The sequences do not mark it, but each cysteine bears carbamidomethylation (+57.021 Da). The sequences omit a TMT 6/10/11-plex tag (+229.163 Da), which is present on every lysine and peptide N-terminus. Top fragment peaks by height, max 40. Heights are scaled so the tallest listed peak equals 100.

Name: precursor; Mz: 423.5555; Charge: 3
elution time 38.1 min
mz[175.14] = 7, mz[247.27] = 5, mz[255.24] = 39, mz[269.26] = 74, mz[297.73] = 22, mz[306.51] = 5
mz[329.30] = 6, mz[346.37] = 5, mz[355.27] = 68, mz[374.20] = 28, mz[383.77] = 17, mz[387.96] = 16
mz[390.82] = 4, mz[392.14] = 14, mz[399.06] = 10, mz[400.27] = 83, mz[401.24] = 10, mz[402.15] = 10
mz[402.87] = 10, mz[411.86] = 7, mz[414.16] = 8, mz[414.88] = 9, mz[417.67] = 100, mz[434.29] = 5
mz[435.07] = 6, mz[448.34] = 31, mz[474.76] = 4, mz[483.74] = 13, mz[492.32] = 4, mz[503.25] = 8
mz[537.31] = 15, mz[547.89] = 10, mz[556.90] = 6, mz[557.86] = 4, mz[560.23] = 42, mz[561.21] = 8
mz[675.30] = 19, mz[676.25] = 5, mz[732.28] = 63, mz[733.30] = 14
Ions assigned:
175.14 y1 +R
374.20 y3 +AQ
503.25 y4 +E
560.23 y5 +G
675.30 y6 +D
732.28 y7 +G
329.30 b1 +V
400.27 b2 +A
537.31 b3 +H
269.26 b3 2+
297.73 b4 2+ +G
355.27 b5 2+ +D
383.77 b6 2+ +G
448.34 b7 2+ +E
483.74 b8 2+ +A
547.89 b9 2+ +Q
346.37 b5-H2O 2+
474.76 b8-H2O 2+
417.67 precursor-H2O 3+
401.24 b2 iso1
561.21 y5 iso1
676.25 y6 iso1
733.30 y7 iso1
Assignment: VAHGDGEAQR - very high, 99%
PTMs: only the fixed ones
Formula: C49[13C]4H86N17[15N]O18
Calculated monoisotopic mass: 1267.6472 Da
Precursor mass error: -2.0 ppm
Share of listed intensity explained: 80%
Bonds covered: 9 of 9
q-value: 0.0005
Taxon: Rattus norvegicus
Specificity: one end was not made by the enzyme
Residues the ladder does not order: none

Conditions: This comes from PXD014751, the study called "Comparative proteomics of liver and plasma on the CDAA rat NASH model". Sample organism: Rattus norvegicus. Experimental condition: strain: Han Wistar (RjHan:WI); time: 12 weeks on diet; diet: CDAA and CSAA animals mixed in one TMT plex. Peptides were produced with trypsin as the protease. Fragment spectra were generated by CID and measured on Orbitrap Fusion Lumos. The fragment scans are low resolution (about ±0.5 m/z).